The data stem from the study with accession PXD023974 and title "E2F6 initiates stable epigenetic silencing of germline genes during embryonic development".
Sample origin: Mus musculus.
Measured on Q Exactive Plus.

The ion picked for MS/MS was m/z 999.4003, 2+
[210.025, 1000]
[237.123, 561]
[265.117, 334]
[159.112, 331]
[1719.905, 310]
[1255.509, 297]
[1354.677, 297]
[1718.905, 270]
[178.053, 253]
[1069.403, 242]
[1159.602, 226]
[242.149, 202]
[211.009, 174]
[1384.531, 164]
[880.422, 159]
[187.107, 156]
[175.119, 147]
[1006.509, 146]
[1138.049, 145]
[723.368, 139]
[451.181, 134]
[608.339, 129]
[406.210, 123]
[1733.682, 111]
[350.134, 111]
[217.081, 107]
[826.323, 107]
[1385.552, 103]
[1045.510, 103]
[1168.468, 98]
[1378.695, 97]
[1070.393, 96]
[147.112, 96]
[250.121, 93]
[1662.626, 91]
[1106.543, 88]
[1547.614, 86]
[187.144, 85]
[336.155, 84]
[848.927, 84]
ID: TYADYESVNEC[+57.0215]MEGVCK (99%)
Modifications: carbamidomethylation on C11 | Theoretical neutral mass: 1996.7853 Da | Mass error: +0.4 ppm | Backbone bonds with an ion: 10 of 16 | Organism: Mus musculus | Order taken from the database: T1-Y2, Y5-E6, N9-E10, C11-E13, G14-V15
Identified fragments: y1 +K = 147.11, y2 +C = 250.12, y4 +GV = 406.21, y7 +C[+57.0215]ME = 826.32, y9 +NE = 1069.40, y10 +V = 1168.47, y11 +S = 1255.51, y13 +YE = 1547.61, y14 +D = 1662.63, y15 +A = 1733.68, b2 +TY = 265.12, b3 +A = 336.16, b4 +D = 451.18, a2 = 237.12, internal YAD = 350.13, y9 isotope = 1070.39